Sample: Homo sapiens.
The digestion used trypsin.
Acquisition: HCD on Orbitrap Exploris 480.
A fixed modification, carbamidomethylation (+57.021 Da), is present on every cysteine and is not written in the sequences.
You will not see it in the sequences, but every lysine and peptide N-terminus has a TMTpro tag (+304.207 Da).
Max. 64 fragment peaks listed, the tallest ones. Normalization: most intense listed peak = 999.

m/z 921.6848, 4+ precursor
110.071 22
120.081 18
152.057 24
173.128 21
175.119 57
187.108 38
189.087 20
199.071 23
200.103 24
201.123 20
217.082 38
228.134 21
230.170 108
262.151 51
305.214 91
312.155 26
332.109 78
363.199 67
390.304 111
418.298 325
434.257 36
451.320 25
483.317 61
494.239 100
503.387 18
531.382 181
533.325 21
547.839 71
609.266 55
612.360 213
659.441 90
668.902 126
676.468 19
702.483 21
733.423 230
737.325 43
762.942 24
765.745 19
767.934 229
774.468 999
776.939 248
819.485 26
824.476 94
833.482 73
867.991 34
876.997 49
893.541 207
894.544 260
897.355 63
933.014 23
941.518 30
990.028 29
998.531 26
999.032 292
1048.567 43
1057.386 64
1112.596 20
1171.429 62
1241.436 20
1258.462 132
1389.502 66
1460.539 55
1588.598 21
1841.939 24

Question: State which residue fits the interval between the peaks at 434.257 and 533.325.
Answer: The gap amounts to 99.068; the matching residue is valine (V) at residue mass 99.068.

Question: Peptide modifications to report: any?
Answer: No modification to report.

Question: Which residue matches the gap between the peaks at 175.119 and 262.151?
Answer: The interval measures 87.032 and matches serine (S), residue mass 87.032.

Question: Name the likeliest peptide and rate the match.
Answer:
1) EVKEELESISEDVQAMSNCCQDMTSR (0.99)

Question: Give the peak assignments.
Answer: 999.032 = b12++, 776.939 = b8++, 733.423 = b7++, 767.934 = b8-H2O++, 612.360 = b5++, 1258.462 = y10, 668.902 = b6++, 494.239 = y4, 824.476 = b9-H2O++, 305.214 = intact tag, 332.109 = int. SED, 833.482 = b9++, 547.839 = b4++, 363.199 = y3, 1389.502 = y11, 1057.386 = y8, 897.355 = y7, 1171.429 = y9, 483.317 = b3++, 175.119 = y1, 609.266 = y5, 1460.539 = y12, 262.151 = y2, 876.997 = b10++, 1048.567 = b13++, 737.325 = y6, 217.082 = int. ES, 434.257 = b1, 867.991 = b10-H2O++, 941.518 = b11++, 990.028 = b12-H2O++, 200.103 = int. QA, 199.071 = int. ES-H2O, 228.134 = int. VQ, 173.128 = int. SI-CO, 533.325 = b2, 1588.598 = y13, 189.087 = int. TS, 1241.436 = y10-NH3, 1112.596 = b14++, 201.123 = int. SI